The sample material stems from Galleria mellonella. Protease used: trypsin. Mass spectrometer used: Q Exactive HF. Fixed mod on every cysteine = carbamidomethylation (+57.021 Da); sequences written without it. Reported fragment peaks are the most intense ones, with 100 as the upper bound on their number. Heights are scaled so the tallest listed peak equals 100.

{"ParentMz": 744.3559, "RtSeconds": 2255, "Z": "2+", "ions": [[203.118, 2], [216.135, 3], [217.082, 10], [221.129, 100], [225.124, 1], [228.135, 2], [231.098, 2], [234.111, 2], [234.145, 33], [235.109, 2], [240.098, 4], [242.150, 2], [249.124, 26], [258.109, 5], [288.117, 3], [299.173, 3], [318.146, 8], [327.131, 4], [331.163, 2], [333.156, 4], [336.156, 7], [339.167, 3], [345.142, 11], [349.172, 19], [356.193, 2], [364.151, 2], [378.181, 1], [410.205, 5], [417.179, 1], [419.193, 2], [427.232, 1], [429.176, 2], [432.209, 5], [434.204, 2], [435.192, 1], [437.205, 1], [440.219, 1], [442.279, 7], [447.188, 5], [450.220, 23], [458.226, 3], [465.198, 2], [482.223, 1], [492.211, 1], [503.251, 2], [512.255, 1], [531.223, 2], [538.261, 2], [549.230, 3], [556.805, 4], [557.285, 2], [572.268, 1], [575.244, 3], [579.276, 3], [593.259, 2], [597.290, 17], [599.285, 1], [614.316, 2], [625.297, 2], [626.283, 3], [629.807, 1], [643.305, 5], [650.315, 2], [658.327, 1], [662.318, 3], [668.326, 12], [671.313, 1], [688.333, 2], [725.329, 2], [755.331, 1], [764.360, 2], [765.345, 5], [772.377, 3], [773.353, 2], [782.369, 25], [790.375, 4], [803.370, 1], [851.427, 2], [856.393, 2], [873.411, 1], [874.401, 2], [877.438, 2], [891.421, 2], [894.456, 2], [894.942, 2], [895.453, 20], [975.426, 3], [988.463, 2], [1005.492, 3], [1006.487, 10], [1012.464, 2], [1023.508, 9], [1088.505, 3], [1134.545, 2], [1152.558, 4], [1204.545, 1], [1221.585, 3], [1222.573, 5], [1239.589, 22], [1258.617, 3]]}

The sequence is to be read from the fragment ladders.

Precursor m/z 744.3559 at 2+ works out to 1486.697 Da neutral mass.

We read the y series from the C-terminus, starting from water plus a proton (19.018):
y2 234.145: +215.127 = maybe K + S; order not shown
y3 349.172: +115.027 = perhaps D
y4 450.220: +101.048 = T
y5 597.290: +147.070 = F
y6 668.326: +71.036 = A
y7 782.369: +114.043 = N
y8 895.453: +113.084 = L/I
y9 1023.508: +128.055 = Q
y10 1152.558: +129.050 = E
y11 1239.589: +87.031 = S
Spacing between the final y ion and MH+: 248.12 = maybe F + T; order not shown

b series, read from the N-terminus, starting from a proton (1.007):
b2 249.124: +248.117 = maybe F + T; order not shown
b3 336.156: +87.032 = S
b4 465.198: +129.042 = E
b5 593.259: +128.061 = Q
b? 891.421: +298.162 = a stretch of undetermined residues

What the steps support is [248.117 Da]SEQLNAFT[115.027 Da][215.127 Da]; they leave the rest open. Mass does not tell L from I, so L stands for either.

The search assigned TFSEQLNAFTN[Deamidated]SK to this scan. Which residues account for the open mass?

248.117 Da is TF, whose residues add up to 248.116.
115.027 Da is N[Deamidated], whose residues add up to 115.027.
215.127 Da is SK, whose residues add up to 215.127.
The peptide's calculated mass is 1486.694 Da.

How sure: almost certain
Ion assignments:
216.135	y2-H2O
217.082	internal-SE
221.129	a2
228.135	internal-LN
234.145	y2
235.109	internal-FS
240.098	internal-EQ-H2O
242.150	internal-QL
249.124	b2
258.109	internal-EQ
299.173	internal-LNA
318.146	b3-H2O
327.131	internal-SEQ-H2O
331.163	y3-H2O
333.156	internal-NAF
336.156	b3
345.142	internal-SEQ
349.172	y3
356.193	internal-QLN
364.151	internal-FSE
427.232	internal-QLNA
432.209	y4-H2O
434.204	internal-NAFT
435.192	internal-AFTN[Deamidated]
437.205	a4
447.188	b4-H2O
450.220	y4
458.226	internal-SEQL
465.198	b4
492.211	internal-FSEQ
503.251	y9-H2O²⁺
512.255	y9²⁺
575.244	b5-H2O
579.276	y5-H2O
593.259	b5
597.290	y5
650.315	y6-H2O
668.326	y6
688.333	b6-H2O
764.360	y7-H2O
765.345	y7-NH3
782.369	y7
873.411	b8-H2O
874.401	b8-NH3
877.438	y8-H2O
891.421	b8
895.453	y8
1006.487	y9-NH3
1023.508	y9
1134.545	y10-H2O
1152.558	y10
1221.585	y11-H2O
1239.589	y11